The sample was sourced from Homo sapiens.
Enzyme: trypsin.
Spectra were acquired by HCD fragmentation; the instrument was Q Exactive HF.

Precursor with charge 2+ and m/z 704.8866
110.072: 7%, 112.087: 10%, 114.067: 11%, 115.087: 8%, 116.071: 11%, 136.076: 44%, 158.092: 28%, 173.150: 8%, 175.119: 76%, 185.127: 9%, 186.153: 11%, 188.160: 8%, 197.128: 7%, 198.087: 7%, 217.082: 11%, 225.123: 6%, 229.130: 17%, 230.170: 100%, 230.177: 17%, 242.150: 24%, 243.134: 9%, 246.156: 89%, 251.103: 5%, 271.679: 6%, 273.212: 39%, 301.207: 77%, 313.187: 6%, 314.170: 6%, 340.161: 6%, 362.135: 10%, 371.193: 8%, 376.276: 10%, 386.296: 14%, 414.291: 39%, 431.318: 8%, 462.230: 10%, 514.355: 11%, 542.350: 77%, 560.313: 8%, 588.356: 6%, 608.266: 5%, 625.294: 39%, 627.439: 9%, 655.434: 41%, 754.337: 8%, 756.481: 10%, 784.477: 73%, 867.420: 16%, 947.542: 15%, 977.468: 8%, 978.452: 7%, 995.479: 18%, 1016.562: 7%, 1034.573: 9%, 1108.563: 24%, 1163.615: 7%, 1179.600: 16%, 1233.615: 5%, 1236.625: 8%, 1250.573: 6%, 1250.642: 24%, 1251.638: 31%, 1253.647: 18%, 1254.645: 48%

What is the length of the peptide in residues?
Length: 10 residues.

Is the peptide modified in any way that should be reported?
Yes. Modification entry: a TMT 6/10/11-plex tag on the N-terminus.

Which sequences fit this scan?
[TMT6plex]-AIQLEYSEAR (confidence 99%)

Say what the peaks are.
immonium R-NH3 112.09
immonium Y 136.08
y1-NH3 158.09
y1 175.12
SE internal 217.08
LE-H2O internal 225.12
y2-NH3 229.13
intact tag 230.17
IQ internal 242.15
LE internal 243.13
y2 246.16
YS internal 251.10
a1 273.21
b1 301.21
QLE internal 371.19
a2 386.30
b2 414.29
y4 462.23
a3 514.36
b3 542.35
y5-NH3 608.27
y5 625.29
a4 627.44
b4 655.43
y6 754.34
a5 756.48
b5 784.48
y7 867.42
b6 947.54
y8-H2O 977.47
y8-NH3 978.45
y8 995.48
b7-H2O 1016.56
b7 1034.57
y9 1108.56
b8 1163.62